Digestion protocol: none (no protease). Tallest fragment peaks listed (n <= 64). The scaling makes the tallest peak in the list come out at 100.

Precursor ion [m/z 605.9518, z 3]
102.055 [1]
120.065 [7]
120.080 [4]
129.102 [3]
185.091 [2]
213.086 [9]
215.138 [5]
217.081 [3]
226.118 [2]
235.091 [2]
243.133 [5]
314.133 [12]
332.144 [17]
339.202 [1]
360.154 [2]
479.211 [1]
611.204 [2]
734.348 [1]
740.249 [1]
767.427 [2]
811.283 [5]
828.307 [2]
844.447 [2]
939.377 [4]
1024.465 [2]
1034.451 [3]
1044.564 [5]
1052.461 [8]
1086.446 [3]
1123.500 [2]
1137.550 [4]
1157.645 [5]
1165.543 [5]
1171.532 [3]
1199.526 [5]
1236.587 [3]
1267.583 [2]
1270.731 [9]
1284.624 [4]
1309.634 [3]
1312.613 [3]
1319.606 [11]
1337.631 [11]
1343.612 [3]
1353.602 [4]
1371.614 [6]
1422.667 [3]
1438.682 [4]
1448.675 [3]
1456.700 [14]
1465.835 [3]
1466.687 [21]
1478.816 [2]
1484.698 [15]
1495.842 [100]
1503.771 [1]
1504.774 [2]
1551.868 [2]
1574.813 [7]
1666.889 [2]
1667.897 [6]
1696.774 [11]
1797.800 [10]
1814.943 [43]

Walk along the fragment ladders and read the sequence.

The precursor is at m/z 605.9518, its charge is 3+, and its neutral mass is 1814.834 Da.

Reading from the C-terminal end, the y series starts at water plus a proton (19.018):
y1 120.065: +101.047 = T
y2 235.091: +115.026 = D
y3 332.144: +97.053 = P
y4 479.211: +147.067 = F
Mass difference, last y ion to MH+: 1336.63 = residues left unassigned

The b ladder begins at 1.007 (a proton) and is read from the N-terminus:
b? 611.204: +610.197 = residues left unassigned
b? 740.249: +129.045 = E
b? 811.283: +71.034 = A
b? 939.377: +128.094 = K
b? 1052.461: +113.084 = L/I
b? 1165.543: +113.082 = L/I
b? 1236.587: +71.044 = A
b? 1337.631: +101.044 = T
b? 1484.698: +147.067 = F
b? 1696.774: +212.076 = maybe D + P; order not shown
Whole peptide (MH+, less water) minus the last b ion: 101.06 = T

These steps get as far as [610.197 Da]EAKLLATFPDT, leaving the gaps open. Leu and Ile weigh the same, so both are written L.

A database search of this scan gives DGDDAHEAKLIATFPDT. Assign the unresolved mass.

610.197: DGDDAH, 610.198 by calculation
Whole peptide: calculated 1814.832 Da, measured 1814.834.

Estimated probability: 99%
Identified fragments: 1466.69 [b14-H2O], 332.14 [y3], 1484.70 [b14], 1456.70 [a14], 314.13 [y3-H2O], 1696.77 [b16], 1337.63 [b13], 1052.46 [b10], 120.07 [y1], 1165.54 [b11], 811.28 [b8], 120.08 [immonium F], 939.38 [b9], 1137.55 [a11], 217.08 [y2-H2O], 1309.63 [a13], 1236.59 [b12], 1034.45 [b10-H2O], 235.09 [y2], 360.15 [int. FPD], 1024.47 [a10], 611.20 [b6], 740.25 [b7], 479.21 [y4], 102.06 [y1-H2O]